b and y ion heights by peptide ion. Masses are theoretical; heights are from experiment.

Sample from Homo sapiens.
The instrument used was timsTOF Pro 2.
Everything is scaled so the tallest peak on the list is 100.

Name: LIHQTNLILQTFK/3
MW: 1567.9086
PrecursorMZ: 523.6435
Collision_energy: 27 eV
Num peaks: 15
354.195 77 b6^2+
364.234 38 b3
395.229 100 y3
410.737 56 b7^2+
492.293 32 b4
523.287 39 y4
636.372 85 y5
638.375 5 b11^2+
671.878 81 y11^2+
707.383 48 b6
749.456 53 y6
820.468 94 b7
862.540 46 y7
933.552 34 b8
1046.636 13 b9

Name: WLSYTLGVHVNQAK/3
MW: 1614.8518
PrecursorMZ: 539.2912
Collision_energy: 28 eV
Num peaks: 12
426.738 94 y8^2+
460.251 90 y4
483.280 53 y9^2+
533.804 57 y10^2+
559.320 86 y5
615.336 100 y11^2+
658.852 72 y12^2+
696.379 86 y6
715.394 70 y13^2+
852.469 40 y8
965.553 35 y9
1066.600 54 y10

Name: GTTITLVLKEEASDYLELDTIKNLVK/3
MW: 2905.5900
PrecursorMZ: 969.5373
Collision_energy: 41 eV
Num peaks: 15
260.124 100 b3
473.308 49 y4
586.848 80 y10^2+
601.403 34 y5
643.390 40 y11^2+
686.408 36 b7
815.535 41 y7
927.587 30 b9
930.562 35 y8
1054.560 30 y18^2+
1256.710 28 b12
1267.702 6 y22^2+
1380.750 29 b25^2+
1458.769 15 b14
1621.832 26 b15

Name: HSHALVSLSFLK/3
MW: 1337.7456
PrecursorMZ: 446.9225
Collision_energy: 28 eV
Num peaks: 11
260.197 39 y2
273.643 100 b5^2+
407.265 65 y3
433.194 93 b4
466.751 61 b9^2+
494.297 92 y4
546.278 47 b5
607.381 38 y5
694.413 81 y6
732.379 45 b7
793.482 6 y7

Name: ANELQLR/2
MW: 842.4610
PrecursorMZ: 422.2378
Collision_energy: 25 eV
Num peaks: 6
288.203 79 y2
416.262 100 y3
428.214 67 b4
529.346 57 y4
658.388 46 y5
772.431 66 y6

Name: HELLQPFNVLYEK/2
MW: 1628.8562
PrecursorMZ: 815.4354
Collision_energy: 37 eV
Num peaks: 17
267.109 50 b2
380.193 68 b3
439.219 36 y3
493.277 40 b4
552.303 21 y4
621.336 100 b5
718.388 50 b6
765.414 27 y6
912.483 51 y7
979.500 20 b8
1009.535 27 y8
1078.568 99 b9
1137.594 56 y9
1191.652 36 b10
1250.678 11 y10
1363.762 16 y11
1483.758 13 b12

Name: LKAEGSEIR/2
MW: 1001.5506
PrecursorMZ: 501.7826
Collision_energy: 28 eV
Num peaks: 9
242.186 57 b2
288.203 75 y2
313.223 61 b3
442.266 76 b4
504.278 24 y4
561.299 83 y5
690.342 63 y6
761.379 100 y7
889.474 56 y8

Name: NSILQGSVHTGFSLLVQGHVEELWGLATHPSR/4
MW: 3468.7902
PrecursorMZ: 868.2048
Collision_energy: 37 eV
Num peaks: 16
315.166 100 b3
359.204 68 y3
428.250 56 b4
496.263 56 y4
597.310 42 y5
668.347 28 y6
781.432 28 y7
838.453 54 y8
891.481 17 b17^2+
908.958 56 y16^2+
936.490 51 b9
988.521 54 b19^2+
1015.034 61 y18^2+
1167.098 60 b22^2+
1241.627 83 b12
1316.680 7 b24^2+

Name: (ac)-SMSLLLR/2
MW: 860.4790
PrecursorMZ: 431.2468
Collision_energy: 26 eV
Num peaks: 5
288.203 74 y2
401.287 90 y3
514.371 74 y4
601.403 100 y5
732.444 78 y6